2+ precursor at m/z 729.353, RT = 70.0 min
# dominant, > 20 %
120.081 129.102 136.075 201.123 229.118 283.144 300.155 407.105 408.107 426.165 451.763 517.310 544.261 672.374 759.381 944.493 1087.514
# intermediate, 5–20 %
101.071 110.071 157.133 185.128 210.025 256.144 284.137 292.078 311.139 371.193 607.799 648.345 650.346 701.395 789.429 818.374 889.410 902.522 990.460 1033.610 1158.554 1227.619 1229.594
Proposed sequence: DLAAPTAEEAQRW, secure
Molecular formula: C63H96N18O22
Share of listed intensity explained: 39%
Backbone bonds with an ion: 6 of 12
From protein: 1-phosphatidylinositol 4,5-bisphosphate phosphodiesterase delta-3 (PLCD3, Q8N3E9)
Taxon: Homo sapiens
Neutral mass: 1456.691 Da
Annotated peaks: 818.374 [y6] | 889.410 [y7 +A] | 990.460 [y8 +T] | 1087.514 [y9 +P] | 544.261 [y9++] | 1158.554 [y10 +A] | 1229.594 [y11 +A] | 229.118 [b2 +DL] | 300.155 [b3 +A] | 371.193 [b4 +A] | 201.123 [a2] | 101.071 [immonium Q]

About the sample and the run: The biological source of the sample is Homo sapiens. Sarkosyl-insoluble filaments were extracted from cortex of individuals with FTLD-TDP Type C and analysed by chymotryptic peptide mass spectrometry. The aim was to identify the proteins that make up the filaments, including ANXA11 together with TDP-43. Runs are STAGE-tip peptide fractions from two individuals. Experimental condition: material: prefrontal cortex, sarkosyl-insoluble filament extract; clinical group: FTLD-TDP type C; extract: sarkosyl-insoluble, chymotrypsin digest; fraction: 1. Peptides were produced with chymotrypsin as the protease. Instrument: Q Exactive Plus, HCD.